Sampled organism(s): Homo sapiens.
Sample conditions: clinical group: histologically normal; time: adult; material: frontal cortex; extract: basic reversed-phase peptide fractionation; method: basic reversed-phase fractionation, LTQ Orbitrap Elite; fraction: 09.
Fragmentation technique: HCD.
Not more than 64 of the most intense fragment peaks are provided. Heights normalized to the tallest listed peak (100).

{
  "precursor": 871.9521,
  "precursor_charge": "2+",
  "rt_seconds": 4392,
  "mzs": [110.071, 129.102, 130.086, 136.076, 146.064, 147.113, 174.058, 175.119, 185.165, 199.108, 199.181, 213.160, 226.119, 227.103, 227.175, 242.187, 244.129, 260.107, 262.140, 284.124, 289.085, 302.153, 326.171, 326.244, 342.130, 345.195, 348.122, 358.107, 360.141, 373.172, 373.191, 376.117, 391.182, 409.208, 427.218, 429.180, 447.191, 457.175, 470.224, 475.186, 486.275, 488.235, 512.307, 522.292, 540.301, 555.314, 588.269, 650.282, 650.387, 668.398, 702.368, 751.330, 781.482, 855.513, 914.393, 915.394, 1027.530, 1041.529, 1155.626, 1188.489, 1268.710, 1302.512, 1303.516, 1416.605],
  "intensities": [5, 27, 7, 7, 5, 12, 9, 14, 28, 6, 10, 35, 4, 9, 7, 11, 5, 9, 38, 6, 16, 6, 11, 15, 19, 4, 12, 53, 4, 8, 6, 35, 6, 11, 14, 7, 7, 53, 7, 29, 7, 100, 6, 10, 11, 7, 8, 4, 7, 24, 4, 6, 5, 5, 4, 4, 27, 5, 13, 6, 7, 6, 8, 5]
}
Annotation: y4 488.235; b4-18 457.175; b3-18 358.107; y2 262.140; internal-VI 213.160; b3 376.117; b4 475.186; internal-VI-28 185.165; y1-18 129.102; y9 1027.530; internal-PED 342.130; b2 289.085; internal-PLDT 427.218; y10 1155.626; y1 147.113; a3 348.122; internal-PLDTI 540.301; internal-PLD 326.171; internal-IK 242.187; internal-PE 227.103; b1 174.058; b5 588.269; y3-18 373.172; y4-18 470.224; y11 1268.710; y1-17 130.086; a4 447.191; y3 391.182; internal-PE-28 199.108; y2-18 244.129; a1 146.064; b9 1041.529; y6 702.368
Candidate: [+42.0106]-MDSVIKPLDTIPEDK
How sure: secure
Mods: acetylation on the N-terminus
Bonds covered: 11 of 14
Organism: Homo sapiens
Residues the ladder does not order: P7-D9, T10-I11